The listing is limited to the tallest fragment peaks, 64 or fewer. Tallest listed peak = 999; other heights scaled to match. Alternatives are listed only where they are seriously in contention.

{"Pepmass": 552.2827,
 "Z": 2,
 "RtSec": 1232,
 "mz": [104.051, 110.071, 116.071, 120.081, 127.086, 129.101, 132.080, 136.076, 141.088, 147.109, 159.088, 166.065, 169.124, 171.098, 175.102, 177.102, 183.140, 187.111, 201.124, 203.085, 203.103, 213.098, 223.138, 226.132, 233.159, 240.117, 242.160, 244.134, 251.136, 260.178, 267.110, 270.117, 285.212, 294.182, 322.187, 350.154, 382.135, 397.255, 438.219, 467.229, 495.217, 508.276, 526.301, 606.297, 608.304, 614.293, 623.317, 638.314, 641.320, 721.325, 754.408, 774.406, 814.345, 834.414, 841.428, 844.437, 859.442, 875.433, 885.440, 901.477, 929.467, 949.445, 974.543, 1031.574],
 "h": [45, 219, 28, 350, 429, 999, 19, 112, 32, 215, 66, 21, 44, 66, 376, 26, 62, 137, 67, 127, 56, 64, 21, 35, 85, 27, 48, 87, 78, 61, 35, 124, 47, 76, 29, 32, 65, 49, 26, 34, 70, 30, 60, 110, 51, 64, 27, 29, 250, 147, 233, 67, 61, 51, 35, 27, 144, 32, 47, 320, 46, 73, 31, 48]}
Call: AMFIDEHLK
Estimated probability: 99%
Monoisotopic mass: 1102.5481 Da | Share of listed intensity explained: 43% | Backbone bonds with an ion: 5 of 8 | Measured neutral mass: 1102.551 Da | Cleavage: one end was not made by the enzyme
Peaks accounted for:
imm. M: 104.051
imm. H: 110.071
imm. F: 120.081
y1-H2O+: 129.101
b2+: 203.085
b3+: 350.154
int. DEH: 382.135
y3+: 397.255
int. IDEH: 495.217
y4+: 526.301
y5-H2O+: 623.317
y5+: 641.320
y6+: 754.408
y7+: 901.477

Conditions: The peptides result from digestion with trypsin.